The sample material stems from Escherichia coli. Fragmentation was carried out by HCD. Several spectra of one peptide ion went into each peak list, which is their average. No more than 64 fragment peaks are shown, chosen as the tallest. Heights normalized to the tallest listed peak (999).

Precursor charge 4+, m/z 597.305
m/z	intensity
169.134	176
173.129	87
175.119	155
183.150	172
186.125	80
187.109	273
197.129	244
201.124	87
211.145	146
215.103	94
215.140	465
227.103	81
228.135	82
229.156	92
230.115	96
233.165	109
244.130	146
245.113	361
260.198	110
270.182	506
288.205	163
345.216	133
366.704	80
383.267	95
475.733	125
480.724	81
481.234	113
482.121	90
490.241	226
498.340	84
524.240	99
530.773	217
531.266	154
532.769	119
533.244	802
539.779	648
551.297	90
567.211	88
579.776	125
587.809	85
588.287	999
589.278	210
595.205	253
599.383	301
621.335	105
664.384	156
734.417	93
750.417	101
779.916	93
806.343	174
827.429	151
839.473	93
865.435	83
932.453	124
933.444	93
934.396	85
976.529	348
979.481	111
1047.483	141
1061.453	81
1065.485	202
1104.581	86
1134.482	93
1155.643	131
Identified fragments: 175.119 is y1 | 215.140 is a2 | 621.335 is b11 2+ | 827.429 is b7 | 865.435 is y16 2+
Sequences that fit: {"ELREELGIEATVGEYVASHQR": "60%"}